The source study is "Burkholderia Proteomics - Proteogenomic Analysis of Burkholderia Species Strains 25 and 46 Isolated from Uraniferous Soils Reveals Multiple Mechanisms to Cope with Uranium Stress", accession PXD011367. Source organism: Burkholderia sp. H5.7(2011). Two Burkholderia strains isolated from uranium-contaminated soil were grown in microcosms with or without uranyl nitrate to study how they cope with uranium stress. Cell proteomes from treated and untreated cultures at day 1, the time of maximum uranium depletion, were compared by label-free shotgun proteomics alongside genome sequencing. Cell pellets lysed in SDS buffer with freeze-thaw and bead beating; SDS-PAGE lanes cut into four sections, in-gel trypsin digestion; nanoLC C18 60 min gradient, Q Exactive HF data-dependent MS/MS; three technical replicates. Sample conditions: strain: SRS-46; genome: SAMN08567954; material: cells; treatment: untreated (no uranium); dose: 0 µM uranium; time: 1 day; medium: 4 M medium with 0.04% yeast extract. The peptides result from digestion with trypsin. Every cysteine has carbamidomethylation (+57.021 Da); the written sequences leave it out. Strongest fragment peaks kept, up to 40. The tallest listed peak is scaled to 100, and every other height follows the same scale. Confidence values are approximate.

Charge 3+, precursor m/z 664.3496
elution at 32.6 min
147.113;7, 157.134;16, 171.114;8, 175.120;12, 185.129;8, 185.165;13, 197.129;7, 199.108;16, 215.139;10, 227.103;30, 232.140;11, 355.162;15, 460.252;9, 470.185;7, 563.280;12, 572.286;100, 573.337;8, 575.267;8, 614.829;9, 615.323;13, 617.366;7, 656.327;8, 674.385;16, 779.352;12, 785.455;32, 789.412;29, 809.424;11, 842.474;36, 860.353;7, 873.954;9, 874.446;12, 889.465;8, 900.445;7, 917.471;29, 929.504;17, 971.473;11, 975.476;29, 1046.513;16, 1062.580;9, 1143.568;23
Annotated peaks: 175.120 -> y_1, 615.323 -> y_18³⁺, 779.352 -> y_7, 809.424 -> y_16²⁺, 873.954 -> y_17²⁺, 900.445 -> b_18-NH3²⁺, 975.476 -> y_9
Candidate: FPETSGIGVKPVSTEGTER
Certainty: 90%
Modified residues: none
Molecular formula: C86H139N23O31
Precursor error: +13.2 ppm
Residues the ladder does not order: T4-K10, P11-V12, S13-E18